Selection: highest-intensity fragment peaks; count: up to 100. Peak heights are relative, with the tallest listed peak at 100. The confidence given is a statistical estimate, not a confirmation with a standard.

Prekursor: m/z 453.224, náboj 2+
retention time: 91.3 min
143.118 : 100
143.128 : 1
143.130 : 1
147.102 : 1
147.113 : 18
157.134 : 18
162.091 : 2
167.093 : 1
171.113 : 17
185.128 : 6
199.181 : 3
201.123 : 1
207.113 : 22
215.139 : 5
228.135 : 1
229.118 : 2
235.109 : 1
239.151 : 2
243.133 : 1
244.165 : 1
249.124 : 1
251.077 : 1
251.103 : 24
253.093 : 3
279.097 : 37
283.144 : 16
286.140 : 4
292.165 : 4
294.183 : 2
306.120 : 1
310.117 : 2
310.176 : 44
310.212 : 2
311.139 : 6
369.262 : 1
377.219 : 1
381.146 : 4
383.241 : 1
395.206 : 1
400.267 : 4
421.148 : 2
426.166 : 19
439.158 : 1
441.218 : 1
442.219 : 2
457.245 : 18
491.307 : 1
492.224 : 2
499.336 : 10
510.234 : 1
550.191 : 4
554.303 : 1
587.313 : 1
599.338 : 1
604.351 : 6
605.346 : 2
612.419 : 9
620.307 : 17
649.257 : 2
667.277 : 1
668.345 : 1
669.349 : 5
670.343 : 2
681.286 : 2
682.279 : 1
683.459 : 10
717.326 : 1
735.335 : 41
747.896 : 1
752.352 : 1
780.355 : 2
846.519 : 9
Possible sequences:
1. GLDYFYK: 99%
Monoisotopic mass: 904.4331 Da | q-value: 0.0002 | Species: Bdellovibrio bacteriovorus | Order taken from the database: G1-L2
Labelled peaks: 147.113 = y1 +K | 310.176 = y2 +Y | 457.245 = y3 +F | 620.307 = y4 +Y | 735.335 = y5 +D | 171.113 = b2 +GL | 286.140 = b3 +D | 292.165 = y2-H2O | 717.326 = y5-H2O | 143.118 = a2 | 201.123 = internal LD-CO | 229.118 = internal LD | 251.103 = internal DY-CO | 279.097 = internal DY | 283.144 = internal YF-CO | 311.139 = internal YF | 426.166 = internal DYF
Likely co-fragmented peptide: ALLEEGHDVYALVRPK/4 at m/z 453.25, with 185.128 = b2 | 244.165 = y2 | 400.267 = y3 | 499.336 = y4 | 612.419 = y5 | 683.459 = y6 | 846.519 = y7

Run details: Sample details: organism: Bdellovibrio bacteriovorus; material: cells; extract: whole cell extract; method: Q Exactive, HCD, 120 min gradient. Enzymatic digestion was performed using trypsin. The fragmentation method was HCD.